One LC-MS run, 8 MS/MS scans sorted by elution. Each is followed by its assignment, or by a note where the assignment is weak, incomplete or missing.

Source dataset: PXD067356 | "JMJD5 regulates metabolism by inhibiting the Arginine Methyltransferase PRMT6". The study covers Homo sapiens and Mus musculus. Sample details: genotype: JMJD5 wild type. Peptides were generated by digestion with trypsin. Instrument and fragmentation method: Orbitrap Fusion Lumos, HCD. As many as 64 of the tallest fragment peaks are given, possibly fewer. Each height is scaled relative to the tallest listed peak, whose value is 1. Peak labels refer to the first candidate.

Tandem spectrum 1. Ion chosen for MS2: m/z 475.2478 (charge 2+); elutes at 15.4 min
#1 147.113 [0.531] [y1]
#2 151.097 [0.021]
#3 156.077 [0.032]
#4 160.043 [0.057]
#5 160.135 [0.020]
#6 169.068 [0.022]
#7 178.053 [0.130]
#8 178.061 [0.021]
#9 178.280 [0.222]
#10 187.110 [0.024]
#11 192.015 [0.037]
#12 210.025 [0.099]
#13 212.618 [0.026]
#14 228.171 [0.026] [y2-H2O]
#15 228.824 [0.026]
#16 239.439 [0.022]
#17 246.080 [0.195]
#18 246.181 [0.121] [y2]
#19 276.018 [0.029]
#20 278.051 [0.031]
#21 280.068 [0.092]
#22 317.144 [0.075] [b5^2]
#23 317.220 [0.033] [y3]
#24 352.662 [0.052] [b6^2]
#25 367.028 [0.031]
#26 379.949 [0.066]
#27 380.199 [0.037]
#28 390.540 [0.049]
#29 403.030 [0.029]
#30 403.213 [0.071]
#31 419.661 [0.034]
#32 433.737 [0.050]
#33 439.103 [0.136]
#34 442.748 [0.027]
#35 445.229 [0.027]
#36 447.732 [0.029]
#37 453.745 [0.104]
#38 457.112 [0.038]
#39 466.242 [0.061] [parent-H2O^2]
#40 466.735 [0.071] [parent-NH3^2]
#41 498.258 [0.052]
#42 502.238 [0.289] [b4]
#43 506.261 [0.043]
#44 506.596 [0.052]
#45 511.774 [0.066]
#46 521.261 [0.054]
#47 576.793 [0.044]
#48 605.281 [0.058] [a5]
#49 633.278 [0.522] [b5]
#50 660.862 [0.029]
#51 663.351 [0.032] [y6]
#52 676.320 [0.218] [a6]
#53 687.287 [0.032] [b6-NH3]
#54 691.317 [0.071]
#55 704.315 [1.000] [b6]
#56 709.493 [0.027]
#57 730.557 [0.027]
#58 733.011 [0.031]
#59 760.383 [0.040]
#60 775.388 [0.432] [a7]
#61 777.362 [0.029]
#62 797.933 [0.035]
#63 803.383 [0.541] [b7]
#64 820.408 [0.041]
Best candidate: [+43.0058]-SRTNMAVK, probability 80%; else something unlisted, probability 20%

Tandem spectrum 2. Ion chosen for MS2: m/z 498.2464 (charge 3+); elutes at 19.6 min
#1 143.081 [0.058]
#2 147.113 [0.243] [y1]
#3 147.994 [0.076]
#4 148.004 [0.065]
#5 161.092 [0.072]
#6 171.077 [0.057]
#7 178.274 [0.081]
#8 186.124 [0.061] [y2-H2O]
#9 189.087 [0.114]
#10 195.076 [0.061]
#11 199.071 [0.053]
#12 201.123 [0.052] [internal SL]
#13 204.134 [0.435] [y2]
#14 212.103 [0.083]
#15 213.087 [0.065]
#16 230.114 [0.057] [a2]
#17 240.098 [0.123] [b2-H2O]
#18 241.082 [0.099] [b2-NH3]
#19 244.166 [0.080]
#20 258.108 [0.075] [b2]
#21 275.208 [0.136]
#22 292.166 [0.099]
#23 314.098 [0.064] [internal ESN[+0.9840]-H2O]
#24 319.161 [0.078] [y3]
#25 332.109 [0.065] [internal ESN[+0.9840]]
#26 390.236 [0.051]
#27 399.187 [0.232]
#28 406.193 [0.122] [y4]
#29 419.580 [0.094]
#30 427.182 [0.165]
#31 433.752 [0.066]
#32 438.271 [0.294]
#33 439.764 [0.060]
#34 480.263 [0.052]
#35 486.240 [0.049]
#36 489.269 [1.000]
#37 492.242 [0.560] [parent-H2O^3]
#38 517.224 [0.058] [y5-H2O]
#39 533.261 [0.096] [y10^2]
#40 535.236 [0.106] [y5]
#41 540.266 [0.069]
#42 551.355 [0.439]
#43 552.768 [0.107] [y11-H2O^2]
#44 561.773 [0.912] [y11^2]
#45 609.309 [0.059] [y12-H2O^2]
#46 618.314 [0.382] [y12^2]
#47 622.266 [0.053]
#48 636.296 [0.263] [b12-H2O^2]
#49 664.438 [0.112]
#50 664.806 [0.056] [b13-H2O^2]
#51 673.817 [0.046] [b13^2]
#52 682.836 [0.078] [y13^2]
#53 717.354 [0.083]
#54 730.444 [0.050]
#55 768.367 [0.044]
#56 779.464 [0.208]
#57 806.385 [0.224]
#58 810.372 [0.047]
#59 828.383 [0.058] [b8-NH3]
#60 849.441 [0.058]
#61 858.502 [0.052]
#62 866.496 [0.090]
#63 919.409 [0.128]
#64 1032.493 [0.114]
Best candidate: QEIGSRSSLESN[+0.9840]GK, probability 99%

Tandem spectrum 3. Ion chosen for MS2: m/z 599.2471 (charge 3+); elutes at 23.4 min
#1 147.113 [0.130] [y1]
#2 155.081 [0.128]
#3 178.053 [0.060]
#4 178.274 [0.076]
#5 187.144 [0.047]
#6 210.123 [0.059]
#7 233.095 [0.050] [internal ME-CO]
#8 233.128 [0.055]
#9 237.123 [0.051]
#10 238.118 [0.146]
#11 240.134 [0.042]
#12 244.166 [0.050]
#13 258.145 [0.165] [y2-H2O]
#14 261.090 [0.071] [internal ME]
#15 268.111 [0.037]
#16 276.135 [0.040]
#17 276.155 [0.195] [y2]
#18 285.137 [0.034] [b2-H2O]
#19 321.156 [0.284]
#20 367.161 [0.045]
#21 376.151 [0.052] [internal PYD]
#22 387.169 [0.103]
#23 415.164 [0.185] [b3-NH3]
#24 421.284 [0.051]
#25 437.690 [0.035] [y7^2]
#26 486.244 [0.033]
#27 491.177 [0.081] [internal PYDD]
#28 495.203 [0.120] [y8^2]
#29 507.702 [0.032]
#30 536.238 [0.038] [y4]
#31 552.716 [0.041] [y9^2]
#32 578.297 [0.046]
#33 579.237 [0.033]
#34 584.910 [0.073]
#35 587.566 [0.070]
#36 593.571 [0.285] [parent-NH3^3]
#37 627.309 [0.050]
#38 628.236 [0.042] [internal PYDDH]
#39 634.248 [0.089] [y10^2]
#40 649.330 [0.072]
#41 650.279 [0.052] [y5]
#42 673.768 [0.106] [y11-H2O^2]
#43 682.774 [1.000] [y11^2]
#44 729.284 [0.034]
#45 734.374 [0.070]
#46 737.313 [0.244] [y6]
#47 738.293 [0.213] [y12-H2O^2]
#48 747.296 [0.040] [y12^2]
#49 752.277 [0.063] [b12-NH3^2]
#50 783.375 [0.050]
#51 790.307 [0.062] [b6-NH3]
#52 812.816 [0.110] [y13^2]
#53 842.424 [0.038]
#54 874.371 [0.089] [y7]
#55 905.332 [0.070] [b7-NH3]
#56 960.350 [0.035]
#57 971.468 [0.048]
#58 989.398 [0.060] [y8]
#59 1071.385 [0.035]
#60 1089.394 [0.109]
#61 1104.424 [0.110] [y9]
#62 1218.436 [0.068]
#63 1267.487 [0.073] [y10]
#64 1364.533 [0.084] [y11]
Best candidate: [+43.0058]-KMEPYDDHSNMEEK, probability 90%

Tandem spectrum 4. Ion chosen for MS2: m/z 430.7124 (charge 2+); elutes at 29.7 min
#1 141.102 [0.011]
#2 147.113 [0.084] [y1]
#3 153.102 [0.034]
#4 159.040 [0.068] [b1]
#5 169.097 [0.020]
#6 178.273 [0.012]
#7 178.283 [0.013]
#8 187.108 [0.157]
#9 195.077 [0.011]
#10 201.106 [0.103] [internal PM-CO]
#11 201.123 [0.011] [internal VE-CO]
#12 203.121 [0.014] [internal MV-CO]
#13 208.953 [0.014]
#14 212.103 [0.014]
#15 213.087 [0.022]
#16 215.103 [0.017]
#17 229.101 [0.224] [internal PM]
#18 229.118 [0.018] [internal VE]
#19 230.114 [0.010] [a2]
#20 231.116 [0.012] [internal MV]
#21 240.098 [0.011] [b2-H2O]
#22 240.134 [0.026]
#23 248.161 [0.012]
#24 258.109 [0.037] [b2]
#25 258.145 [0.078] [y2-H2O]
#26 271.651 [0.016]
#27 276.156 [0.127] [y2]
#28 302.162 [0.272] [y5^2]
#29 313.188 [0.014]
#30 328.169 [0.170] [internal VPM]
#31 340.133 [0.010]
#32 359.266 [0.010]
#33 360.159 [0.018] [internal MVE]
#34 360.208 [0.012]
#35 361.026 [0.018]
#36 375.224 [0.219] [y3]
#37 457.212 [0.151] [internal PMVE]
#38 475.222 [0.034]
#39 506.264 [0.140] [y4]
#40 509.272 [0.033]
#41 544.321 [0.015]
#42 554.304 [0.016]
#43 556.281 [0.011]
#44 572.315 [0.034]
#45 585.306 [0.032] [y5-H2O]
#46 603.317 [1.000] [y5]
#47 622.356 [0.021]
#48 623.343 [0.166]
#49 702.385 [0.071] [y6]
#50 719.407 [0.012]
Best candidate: [+43.0058]-DVPMVEK, probability 90%

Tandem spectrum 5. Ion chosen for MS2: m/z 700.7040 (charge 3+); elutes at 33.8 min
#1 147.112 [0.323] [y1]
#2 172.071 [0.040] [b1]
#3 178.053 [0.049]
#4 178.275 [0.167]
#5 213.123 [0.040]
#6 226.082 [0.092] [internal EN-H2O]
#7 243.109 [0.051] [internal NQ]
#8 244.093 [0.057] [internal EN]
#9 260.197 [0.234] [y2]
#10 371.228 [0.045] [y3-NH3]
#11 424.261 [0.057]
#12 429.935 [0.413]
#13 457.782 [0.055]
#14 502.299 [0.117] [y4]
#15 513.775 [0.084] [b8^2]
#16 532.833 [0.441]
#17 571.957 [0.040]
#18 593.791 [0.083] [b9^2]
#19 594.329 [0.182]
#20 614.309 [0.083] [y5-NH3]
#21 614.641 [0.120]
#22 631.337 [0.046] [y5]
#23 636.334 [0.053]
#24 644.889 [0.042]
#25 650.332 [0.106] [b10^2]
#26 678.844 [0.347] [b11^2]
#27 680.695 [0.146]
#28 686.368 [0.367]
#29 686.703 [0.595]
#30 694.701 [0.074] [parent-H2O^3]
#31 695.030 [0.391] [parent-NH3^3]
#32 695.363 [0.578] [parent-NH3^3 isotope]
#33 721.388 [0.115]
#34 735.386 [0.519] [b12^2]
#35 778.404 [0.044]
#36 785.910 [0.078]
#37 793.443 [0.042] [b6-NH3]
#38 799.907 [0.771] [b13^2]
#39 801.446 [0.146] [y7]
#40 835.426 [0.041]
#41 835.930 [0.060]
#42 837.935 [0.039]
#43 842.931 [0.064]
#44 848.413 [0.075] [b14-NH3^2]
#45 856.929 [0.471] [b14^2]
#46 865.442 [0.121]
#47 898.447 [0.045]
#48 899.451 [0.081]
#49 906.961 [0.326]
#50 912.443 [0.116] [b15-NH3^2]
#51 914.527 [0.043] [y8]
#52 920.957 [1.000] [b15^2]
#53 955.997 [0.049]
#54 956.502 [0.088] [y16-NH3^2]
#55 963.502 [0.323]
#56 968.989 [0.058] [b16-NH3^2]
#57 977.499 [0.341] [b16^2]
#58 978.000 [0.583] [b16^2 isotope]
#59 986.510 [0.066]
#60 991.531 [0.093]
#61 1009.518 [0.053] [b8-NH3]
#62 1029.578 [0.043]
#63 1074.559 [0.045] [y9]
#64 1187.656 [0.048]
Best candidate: [+43.0058]-QVRNLRSEC[+57.0215]IGLENQIK, probability 70%; else something unlisted, probability 30%

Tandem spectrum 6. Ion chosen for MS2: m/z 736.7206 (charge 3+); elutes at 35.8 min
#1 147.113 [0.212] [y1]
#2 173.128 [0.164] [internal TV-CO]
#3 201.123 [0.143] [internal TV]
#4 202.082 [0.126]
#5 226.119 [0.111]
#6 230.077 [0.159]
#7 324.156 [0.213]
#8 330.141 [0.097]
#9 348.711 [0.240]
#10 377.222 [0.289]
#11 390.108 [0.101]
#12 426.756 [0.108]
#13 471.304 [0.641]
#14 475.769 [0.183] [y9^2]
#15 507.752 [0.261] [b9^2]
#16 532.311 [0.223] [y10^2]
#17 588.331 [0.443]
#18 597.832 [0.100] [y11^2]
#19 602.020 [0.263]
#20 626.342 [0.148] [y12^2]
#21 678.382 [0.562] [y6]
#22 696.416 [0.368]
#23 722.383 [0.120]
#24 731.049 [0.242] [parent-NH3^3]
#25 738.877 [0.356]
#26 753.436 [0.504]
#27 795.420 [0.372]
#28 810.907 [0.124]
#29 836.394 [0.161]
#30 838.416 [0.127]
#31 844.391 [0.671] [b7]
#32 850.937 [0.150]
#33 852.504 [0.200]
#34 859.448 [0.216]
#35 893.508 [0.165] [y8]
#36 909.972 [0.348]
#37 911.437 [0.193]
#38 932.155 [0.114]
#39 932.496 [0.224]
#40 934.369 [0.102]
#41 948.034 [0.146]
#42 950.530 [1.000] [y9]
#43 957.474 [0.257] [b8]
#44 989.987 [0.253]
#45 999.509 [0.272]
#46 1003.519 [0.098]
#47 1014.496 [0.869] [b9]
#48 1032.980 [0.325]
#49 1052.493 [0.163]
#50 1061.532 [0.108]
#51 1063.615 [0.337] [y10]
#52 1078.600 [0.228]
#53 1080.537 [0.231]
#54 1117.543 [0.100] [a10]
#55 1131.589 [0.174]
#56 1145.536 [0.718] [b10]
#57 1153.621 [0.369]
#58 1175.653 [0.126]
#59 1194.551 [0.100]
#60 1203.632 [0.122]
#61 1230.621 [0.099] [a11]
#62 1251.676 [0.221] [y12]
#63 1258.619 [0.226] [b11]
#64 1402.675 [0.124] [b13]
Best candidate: [+43.0058]-QQRGTTEIGMIGSKPFSTVK, probability 35%; else something unlisted, probability 65%

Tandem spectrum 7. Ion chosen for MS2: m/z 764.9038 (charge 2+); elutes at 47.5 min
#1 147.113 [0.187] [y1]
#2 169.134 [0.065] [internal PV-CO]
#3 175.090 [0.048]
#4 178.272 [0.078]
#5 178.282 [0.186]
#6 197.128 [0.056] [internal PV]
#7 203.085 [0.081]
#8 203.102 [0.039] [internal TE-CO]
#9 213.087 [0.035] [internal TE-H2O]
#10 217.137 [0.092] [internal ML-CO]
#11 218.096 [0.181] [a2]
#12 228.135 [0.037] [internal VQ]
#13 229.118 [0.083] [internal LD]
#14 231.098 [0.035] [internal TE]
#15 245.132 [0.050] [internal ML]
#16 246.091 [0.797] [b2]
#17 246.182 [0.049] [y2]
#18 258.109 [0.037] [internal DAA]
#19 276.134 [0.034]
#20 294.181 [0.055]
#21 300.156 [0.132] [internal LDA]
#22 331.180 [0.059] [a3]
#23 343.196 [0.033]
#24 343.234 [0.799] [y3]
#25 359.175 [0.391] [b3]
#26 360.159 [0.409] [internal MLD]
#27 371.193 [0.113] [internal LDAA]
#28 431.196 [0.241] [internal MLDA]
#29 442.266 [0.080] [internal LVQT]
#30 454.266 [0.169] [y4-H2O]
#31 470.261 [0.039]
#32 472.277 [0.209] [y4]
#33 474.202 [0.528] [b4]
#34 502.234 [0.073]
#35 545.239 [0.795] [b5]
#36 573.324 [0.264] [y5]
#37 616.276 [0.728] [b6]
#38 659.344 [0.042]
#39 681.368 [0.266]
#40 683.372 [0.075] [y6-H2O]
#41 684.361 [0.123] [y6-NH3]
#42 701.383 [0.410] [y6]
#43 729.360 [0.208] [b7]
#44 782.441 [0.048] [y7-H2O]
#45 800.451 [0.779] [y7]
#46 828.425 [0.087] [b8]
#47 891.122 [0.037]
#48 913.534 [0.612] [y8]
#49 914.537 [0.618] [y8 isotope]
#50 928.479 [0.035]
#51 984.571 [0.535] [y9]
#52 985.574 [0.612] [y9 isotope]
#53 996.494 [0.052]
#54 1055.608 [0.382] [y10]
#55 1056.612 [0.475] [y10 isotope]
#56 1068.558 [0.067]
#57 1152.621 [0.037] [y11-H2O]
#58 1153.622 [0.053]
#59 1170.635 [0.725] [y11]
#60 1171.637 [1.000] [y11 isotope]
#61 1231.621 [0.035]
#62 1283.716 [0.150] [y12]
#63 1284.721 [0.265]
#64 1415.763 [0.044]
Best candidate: [+43.0058]-AMLDAALVQTEPVK, probability 90%

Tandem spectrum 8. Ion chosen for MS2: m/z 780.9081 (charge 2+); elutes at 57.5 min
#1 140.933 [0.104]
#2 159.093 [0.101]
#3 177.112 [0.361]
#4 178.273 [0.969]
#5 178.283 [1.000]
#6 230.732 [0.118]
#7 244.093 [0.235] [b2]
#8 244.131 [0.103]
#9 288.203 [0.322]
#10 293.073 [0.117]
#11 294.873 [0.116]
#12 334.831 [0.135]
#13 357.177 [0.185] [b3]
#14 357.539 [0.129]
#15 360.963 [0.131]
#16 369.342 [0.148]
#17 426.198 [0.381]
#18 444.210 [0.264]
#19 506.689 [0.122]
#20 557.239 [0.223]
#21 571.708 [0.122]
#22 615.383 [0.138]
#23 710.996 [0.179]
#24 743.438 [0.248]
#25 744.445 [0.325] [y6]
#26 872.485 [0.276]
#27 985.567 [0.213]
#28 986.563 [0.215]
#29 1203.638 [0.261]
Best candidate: QDLMQ[+0.9840]SLAKLQER, probability 20%; else QDLMQSLAKLQER with an M+1 precursor, probability 10%; else something unlisted, probability 70%
The 1 Da shift has two readings: isotope or deamidation.